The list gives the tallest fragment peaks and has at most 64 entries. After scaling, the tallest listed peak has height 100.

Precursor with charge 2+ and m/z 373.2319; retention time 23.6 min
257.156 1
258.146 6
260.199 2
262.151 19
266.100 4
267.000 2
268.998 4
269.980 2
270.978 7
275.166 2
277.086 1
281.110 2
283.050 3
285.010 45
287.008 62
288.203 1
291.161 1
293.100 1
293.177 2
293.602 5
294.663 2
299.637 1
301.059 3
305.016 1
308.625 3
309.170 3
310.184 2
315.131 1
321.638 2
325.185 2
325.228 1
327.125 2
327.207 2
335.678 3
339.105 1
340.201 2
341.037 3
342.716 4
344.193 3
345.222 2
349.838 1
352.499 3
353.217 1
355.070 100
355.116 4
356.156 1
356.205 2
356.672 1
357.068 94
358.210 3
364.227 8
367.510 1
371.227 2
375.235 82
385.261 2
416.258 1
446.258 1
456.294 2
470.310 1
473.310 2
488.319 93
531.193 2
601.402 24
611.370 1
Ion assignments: 258.15 [b3]; 262.15 [y2]; 353.22 [b4-H2O]; 358.21 [y3-NH3]; 364.23 [prec-H2O++]; 371.23 [b4]; 375.24 [y3]; 470.31 [y4-H2O]; 488.32 [y4]; 601.40 [y5]
Top hit: GSLLLSR (75%)
Neutral mass: 744.449 Da

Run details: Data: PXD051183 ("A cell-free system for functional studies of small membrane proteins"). The sample analysed here came from Escherichia coli. Sample details: extract: anti-FLAG magnetic bead pull-down. The protease here was trypsin. Mass spectrometer: Orbitrap Exploris 480.